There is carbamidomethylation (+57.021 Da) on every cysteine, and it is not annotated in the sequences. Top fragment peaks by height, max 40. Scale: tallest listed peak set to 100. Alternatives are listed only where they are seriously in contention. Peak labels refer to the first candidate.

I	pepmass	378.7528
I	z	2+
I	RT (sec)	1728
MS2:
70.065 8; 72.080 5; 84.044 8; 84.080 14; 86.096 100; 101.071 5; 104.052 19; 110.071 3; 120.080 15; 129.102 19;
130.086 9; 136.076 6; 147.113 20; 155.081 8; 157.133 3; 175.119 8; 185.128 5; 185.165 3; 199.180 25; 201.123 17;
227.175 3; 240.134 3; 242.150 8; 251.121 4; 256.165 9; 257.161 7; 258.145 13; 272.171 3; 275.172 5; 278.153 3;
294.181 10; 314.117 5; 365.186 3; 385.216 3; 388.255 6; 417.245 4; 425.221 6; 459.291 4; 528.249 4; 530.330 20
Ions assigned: 147.11 is y1 +K; 275.17 is y2 +Q; 388.26 is y3 +L; 459.29 is y4 +A; 530.33 is y5 +A; 227.18 is b2 +LI; 129.10 is y1-H2O; 130.09 is y1-NH3; 257.16 is y2-H2O; 258.15 is y2-NH3; 199.18 is a2; 157.13 is int IA-CO; 185.13 is int IA; 242.15 is int LQ; 256.17 is int IAA; 84.04 is Q-NH3 immonium; 84.08 is K-NH3 immonium; 86.10 is L/I immonium; 101.07 is Q immonium
Call: LIAALQK - near certain
Modified residues: none
Formula: C35H65N9O9
Monoisotopic mass: 755.4905 Da
Intensity explained: 67%
Protein match: MutS domain protein (MSH1, S8FZK4)

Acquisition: The sample analysed here came from Toxoplasma gondii ME49. The sample: strain: ME49; extract: in-gel tryptic digest. Protease: trypsin. Spectra were acquired on Orbitrap Eclipse.